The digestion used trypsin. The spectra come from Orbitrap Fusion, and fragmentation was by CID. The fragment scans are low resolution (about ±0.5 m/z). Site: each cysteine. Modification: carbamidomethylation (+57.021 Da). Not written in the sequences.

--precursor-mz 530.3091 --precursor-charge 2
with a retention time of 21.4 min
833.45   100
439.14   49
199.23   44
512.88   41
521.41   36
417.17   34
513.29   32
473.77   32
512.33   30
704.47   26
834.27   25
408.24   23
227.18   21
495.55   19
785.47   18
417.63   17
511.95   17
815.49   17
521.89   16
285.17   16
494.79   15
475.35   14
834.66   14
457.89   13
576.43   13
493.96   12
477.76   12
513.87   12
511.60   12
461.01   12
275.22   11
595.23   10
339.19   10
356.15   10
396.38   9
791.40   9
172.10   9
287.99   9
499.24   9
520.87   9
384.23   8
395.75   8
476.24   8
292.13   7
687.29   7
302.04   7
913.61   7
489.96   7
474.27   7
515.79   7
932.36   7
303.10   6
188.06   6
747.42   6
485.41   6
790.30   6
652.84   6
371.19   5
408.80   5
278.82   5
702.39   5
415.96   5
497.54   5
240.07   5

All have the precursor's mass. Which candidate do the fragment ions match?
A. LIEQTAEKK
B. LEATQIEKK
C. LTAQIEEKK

LIEQTAEKK (A).

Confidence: 0.99
Peak annotations:
* 199.23 = a2
* 227.18 = b2
* 275.22 = y2
* 356.15 = b3
* 417.17 = y7^2+
* 473.77 = y8^2+
* 475.35 = y4
* 521.41 = precursor-18^2+
* 576.43 = y5
* 704.47 = y6
* 785.47 = b7
* 815.49 = y7-18
* 833.45 = y7
* 834.27 = y7 13C
* 913.61 = b8